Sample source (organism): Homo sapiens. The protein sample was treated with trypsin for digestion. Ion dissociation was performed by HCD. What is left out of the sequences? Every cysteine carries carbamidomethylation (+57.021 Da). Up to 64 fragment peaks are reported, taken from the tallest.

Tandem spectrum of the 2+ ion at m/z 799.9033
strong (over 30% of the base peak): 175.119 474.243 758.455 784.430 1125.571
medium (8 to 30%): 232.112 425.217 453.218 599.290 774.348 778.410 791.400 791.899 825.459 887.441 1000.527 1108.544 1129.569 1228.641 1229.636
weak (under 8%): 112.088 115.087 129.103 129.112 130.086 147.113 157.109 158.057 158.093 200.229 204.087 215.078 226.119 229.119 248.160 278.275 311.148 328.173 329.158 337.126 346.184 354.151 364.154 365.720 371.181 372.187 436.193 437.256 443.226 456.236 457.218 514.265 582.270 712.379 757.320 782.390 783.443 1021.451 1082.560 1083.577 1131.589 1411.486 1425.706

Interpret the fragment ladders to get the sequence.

Converting the precursor at m/z 799.9033 (2+) to neutral mass gives 1597.792 Da.

y series, read from the C-terminus, starting from water plus a proton (19.018):
y1 175.119: +156.101 = R
y3 346.184: +171.065 = a gap (could be G + N, in either order)
y4 474.243: +128.059 = Q
y(n) 774.348: +300.105 = a gap (could be H + Y, or N + W, in either order)
y(n) 887.441: +113.093 = L/I
y(n) 1000.527: +113.086 = L/I
y(n) 1129.569: +129.042 = E
y(n) 1228.641: +99.072 = V
Delta mass, final y ion to intact peptide (MH+): 370.16 = a stretch of undetermined residues

In the b series, reading runs from the N-terminus and begins at a proton (1.007):
b1 158.057: +157.050 = N with the terminal +43.01
b2 215.078: +57.021 = G
b3 371.181: +156.103 = R
b5 599.290: +228.109 = a gap (could be D + L/I, or E + V, or M + P, in either order)
b6 712.379: +113.089 = L/I
b7 825.459: +113.080 = L/I
b(n) 1125.571: +300.112 = a gap (could be H + Y, or N + W, in either order)

Result: (carb)-NGRVELL(300.112 Da)Q(171.065 Da)R, incomplete where a mass is shown. L stands for leucine or isoleucine, which have the same mass.

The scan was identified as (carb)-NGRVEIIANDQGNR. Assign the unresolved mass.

Gap 300.112 -> AND (300.107)
Gap 171.065 -> GN (171.064)
Whole peptide: calculated 1597.792 Da, measured 1597.792.

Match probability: 0.99
Explained peaks: 112.088 immonium R-NH3 | 157.109 y1-H2O | 158.057 b1 | 158.093 y1-NH3 | 175.119 y1 | 215.078 b2 | 229.119 internal VE | 328.173 y3-H2O | 329.158 y3-NH3 | 346.184 y3 | 354.151 b3-NH3 | 371.181 b3 | 453.218 b4-NH3 | 456.236 y4-H2O | 457.218 y4-NH3 | 474.243 y4 | 582.270 b5-NH3 | 599.290 b5 | 712.379 b6 | 757.320 y7-NH3 | 774.348 y7 | 791.400 precursor-NH3^2 | 791.899 precursor-NH3^2 13C | 825.459 b7 | 887.441 y8 | 1000.527 y9 | 1108.544 b10-NH3 | 1125.571 b10 | 1129.569 y10 | 1228.641 y11 | 1229.636 y11 13C